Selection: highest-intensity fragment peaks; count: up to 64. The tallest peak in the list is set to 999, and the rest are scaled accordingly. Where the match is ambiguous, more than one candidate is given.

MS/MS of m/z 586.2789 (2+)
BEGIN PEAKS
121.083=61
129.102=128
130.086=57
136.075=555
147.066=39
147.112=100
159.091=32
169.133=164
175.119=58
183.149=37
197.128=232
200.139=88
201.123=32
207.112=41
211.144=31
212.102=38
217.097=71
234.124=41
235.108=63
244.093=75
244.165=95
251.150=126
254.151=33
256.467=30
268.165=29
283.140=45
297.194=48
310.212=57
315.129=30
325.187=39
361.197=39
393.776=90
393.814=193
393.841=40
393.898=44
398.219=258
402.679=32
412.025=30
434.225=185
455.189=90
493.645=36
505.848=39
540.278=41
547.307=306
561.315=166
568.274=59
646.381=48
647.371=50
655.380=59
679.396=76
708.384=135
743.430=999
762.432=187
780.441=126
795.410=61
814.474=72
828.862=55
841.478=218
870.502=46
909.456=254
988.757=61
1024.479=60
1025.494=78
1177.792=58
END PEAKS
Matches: {"FDNSFSLWR": "almost certain"}
PTMs: none; Chemical formula: C55H74N14O15; Theoretical neutral mass: 1170.5458 Da; Mass error: -2.2 ppm; Explained intensity: 13%; Bond coverage: 7 of 8; Precursor neutral mass: 1170.543 Da; Residues the ladder does not order: S6-L7
Assignments:
W immonium 159.091
y1 175.119
a2 235.108
y2 361.197
y4 561.315
y5 708.384
y6 795.410
y7 909.456
y8 1024.479
Probably mixed in: IHFPLATYAPVISAEK, charge 3, m/z 586.32; its peaks: y1 147.112, b2 251.150, b3 398.219, y4 434.225, y5 547.307, b6 679.396, y7 743.430, b7 780.441

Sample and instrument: organism=Schistosoma mansoni. Recorded for this sample: material: esophageal fragment of adult worm; time: adult, 45 days after mouse infection. Proteins were digested with trypsin. Run on Q Exactive HF.